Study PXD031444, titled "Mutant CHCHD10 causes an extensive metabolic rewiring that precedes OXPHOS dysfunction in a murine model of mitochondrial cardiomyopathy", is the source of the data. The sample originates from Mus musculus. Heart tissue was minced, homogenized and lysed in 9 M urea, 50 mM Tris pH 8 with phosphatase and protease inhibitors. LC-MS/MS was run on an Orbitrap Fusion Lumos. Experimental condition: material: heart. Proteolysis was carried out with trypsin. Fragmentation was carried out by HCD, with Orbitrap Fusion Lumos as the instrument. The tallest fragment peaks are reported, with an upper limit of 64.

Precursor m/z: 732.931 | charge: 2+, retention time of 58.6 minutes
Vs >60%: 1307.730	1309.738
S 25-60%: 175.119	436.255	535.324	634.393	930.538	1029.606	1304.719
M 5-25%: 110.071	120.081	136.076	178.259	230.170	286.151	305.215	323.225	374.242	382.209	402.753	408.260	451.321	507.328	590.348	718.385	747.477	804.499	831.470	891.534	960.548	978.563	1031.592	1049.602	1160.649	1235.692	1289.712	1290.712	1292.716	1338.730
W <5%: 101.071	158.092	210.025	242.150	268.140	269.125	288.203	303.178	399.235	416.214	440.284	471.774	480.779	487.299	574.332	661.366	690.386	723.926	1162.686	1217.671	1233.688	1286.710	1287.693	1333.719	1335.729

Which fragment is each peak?
ion	m/z
imm Q	101.071
y1-NH3+	158.092
y1+	175.119
y2-NH3+	286.151
y2+	303.178
whole tag	305.215
y3-NH3+	399.235
a1+	408.260
b1+	436.255
y4+	487.299
a2+	507.328
b2+	535.324
y5+	574.332
b3+	634.393
y6+	661.366
y7+	718.385
precursor-H2O++	723.926
b4+	747.477
b5+	804.499
y8+	831.470
b6+	891.534
y9+	930.538
b7-H2O+	960.548
b7+	978.563
y10+	1029.606
b8-H2O+	1031.592
b8+	1049.602
b9+	1162.686

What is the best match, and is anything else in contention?
[TMTpro]-MVVLGSSALQR (99%)

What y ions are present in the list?
y1, y2, y4, y5, y6, y7, y8, y9 and y10.

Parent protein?
NADH-ubiquinone oxidoreductase 75 kDa subunit, mitochondrial (Ndufs1, Q91VD9), residues 473 to 483.